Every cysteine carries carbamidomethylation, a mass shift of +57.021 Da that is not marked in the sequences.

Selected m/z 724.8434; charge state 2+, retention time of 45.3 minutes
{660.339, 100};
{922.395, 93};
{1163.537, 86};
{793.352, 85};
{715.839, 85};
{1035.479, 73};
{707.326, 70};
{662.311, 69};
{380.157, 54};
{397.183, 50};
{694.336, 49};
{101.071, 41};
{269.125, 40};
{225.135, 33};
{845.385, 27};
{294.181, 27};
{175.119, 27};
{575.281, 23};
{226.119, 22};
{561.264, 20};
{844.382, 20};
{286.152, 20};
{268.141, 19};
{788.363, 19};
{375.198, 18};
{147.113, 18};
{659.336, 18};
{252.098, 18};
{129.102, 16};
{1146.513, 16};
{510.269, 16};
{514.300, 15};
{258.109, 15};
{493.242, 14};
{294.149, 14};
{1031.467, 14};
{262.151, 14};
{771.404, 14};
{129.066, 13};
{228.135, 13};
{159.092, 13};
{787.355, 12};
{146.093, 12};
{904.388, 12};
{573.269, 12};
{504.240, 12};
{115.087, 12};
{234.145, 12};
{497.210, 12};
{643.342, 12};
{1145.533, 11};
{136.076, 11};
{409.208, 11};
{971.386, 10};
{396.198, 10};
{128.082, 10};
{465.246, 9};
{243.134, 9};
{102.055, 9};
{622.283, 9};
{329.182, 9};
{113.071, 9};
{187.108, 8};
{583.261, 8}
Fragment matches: y8 = 922.395; y10 = 1163.537; y7 = 793.352; parent-H2O++ = 715.839; y9 = 1035.479; y6 = 662.311; y7++ = 397.183; a1 = 101.071; b2-NH3 = 269.125; y1 = 175.119; y5 = 575.281; b2 = 286.152; b2-H2O = 268.141; y3 = 375.198; y10-NH3 = 1146.513; b4-NH3 = 510.269; y8-H2O = 904.388; b10++ = 573.269; y4 = 504.240; b10 = 1145.533; b3-H2O = 396.198; int. LE = 243.134; immonium E = 102.055
Suggested sequence: QR(cit)QLEMSAEAER
Confidence: 0.55
Runners-up: Q(deam)RQLEMSAEAER (0.40)
Too few site-determining ions to place the modification firmly.
Source protein: Plectin (PLEC, Q15149)
Residues: 2510-2521
Species: Homo sapiens

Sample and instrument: Organism(s): Homo sapiens. Recorded for this sample: material: saliva; clinical group: healthy; fraction: 4. Digestion protease: trypsin. Fragmentation = HCD.